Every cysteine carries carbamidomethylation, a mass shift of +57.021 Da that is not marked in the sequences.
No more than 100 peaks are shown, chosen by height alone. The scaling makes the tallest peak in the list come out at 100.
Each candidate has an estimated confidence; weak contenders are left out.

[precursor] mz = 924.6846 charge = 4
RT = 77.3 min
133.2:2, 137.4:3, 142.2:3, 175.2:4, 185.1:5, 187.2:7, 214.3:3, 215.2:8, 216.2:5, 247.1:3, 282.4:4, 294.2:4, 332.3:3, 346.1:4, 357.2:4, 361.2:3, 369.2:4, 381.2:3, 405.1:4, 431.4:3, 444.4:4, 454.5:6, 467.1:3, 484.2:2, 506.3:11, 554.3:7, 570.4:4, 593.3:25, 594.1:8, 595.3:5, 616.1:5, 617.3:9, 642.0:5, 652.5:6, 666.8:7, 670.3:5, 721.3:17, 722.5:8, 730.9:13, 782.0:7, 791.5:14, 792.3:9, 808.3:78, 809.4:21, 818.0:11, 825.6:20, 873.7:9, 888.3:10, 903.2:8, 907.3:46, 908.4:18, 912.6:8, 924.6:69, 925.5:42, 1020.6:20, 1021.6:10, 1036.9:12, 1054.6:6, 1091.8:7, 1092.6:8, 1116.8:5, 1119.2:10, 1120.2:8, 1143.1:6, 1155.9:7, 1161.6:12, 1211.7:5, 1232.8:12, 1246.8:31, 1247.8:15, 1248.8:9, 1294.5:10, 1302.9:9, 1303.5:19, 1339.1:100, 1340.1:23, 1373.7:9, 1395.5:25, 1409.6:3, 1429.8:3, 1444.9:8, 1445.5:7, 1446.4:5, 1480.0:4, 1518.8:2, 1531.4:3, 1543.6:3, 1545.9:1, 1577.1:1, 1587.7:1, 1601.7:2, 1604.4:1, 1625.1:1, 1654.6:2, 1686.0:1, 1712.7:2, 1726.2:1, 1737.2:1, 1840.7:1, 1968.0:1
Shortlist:
* ITCSAGRPFNEVQYTNCHTPSALAIVSQSCNGR 0.99
Modified residues: only the fixed ones
Precursor error: +1.5 ppm
Bonds covered: 15 of 32
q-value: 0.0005
From protein: Uncharacterized protein LOC449685 precursor (im:6908808, Q1RM63)
Position in protein: 54-86
Annotation: 175.2 -> y1, 187.2 -> a2, 215.2 -> b2, 346.1 -> y3, 357.2 -> b3-H2O, 361.2 -> y6²⁺, 454.5 -> y8²⁺, 506.3 -> y4, 593.3 -> y5, 594.1 -> y5+i, 617.3 -> b11²⁺, 666.8 -> b12²⁺, 721.3 -> y6, 722.5 -> y6+i, 808.3 -> y7, 809.4 -> y7+i, 907.3 -> y8, 908.4 -> y8+i, 1020.6 -> y9, 1021.6 -> y9+i, 1036.9 -> y19²⁺, 1119.2 -> b19²⁺, 1161.6 -> y31³⁺, 1246.8 -> b22²⁺, 1294.5 -> b23-H2O²⁺ or b23-NH3²⁺, 1303.5 -> b23²⁺, 1339.1 -> b24²⁺, 1395.5 -> b25²⁺, 1444.9 -> b26²⁺

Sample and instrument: The sample was taken from Danio rerio. Experimental condition: material: extracellular vesicles. Proteolytic enzyme: trypsin. Recorded with HCD fragmentation (instrument: LTQ Orbitrap). Expect fragment mass errors of up to 0.5 m/z.